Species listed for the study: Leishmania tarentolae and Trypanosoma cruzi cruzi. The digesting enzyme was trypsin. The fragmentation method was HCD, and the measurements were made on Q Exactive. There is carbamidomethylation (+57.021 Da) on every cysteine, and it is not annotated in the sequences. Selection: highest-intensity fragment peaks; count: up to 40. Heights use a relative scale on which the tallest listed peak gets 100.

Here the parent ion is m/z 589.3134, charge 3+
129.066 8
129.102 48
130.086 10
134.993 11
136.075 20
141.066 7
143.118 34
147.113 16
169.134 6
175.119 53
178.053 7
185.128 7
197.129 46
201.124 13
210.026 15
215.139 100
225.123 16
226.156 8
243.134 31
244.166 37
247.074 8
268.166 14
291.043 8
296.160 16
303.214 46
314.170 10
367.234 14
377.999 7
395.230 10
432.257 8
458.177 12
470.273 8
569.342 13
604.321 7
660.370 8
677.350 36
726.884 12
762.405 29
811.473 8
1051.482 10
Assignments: y1 +R at 175.12; y2 +K at 303.21; y3 +E at 432.26; y5 +VE at 660.37; y10^2+ at 677.35; y11^2+ +V at 726.88; y12^2+ +A at 762.41; b2 +EL at 243.13; b3 +A at 314.17; b2-H2O at 225.12; b3-H2O at 296.16; b4-H2O at 395.23; a2 at 215.14; internal LA at 185.13
Top candidate: ELAVFQFRDVEEKR, probability 0.99
Mods: none
Calculated monoisotopic mass: 1764.9159 Da
Error: +1.4 ppm
Matched intensity: 49%
Backbone bonds with an ion: 7 of 13
Order not fixed by the main ion series: E1-L2, F5-D9, V10-E11